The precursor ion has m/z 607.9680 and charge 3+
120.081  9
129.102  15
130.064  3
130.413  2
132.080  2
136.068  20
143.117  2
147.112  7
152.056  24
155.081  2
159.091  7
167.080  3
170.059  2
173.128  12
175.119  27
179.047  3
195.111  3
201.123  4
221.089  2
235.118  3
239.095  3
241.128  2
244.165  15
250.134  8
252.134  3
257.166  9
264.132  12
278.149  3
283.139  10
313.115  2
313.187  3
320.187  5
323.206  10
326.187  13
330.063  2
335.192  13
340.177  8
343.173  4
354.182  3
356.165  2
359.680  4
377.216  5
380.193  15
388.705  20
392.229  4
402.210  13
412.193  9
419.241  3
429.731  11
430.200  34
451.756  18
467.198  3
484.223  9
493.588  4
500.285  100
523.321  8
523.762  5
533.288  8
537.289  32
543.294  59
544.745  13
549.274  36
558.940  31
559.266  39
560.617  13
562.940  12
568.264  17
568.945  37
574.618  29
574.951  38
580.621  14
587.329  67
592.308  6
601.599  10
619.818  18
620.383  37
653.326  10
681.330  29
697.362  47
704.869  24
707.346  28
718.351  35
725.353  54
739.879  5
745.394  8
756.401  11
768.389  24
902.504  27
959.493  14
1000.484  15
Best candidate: RGESPPTPPGQPPIS(ph)PK
Reliability: 0.99
Modified residues: phosphorylation on S15
Chemical formula: C77H125N22O27P
Calculated monoisotopic mass: 1820.8822 Da
Matched intensity: 39%
Bond coverage: 8 of 16
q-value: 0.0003
Source protein: Phosphatidylinositol 3,4,5-trisphosphate 5-phosphatase 1 (INPP5D, Q92835)
Organism: Homo sapiens
Precursor neutral mass: 1820.882 Da
Peptide ends: one end was not made by the enzyme
Residues whose order the peaks leave open: R1-E3, P6-T7, P9-Q11, P12-S15
Fragment assignments: 129.102: y1-H2O, 147.112: y1, 244.165: y2, 252.134: int(PPG), 264.132: b5 2+, 283.139: int(PGQ), 313.187: y3-H3PO4, 343.173: b3, 359.680: y6 2+, 380.193: int(PPGQ), 402.210: a4, 412.193: b4-H2O, 430.200: b4, 451.756: y9-H3PO4 2+, 500.285: y10-H3PO4 2+, 523.321: y5-H3PO4, 549.274: y10 2+, 620.383: y6-H3PO4, 697.362: b14-H2O 2+, 707.346: b7-H2O, 718.351: y6, 725.353: b7, 902.504: y9-H3PO4, 1000.484: y9

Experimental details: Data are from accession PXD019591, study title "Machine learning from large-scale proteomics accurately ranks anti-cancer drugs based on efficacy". The specimen is from Homo sapiens. Sample details: material: cancer cell line. Protein digestion was performed with trypsin. Acquisition instrument: Q Exactive Plus.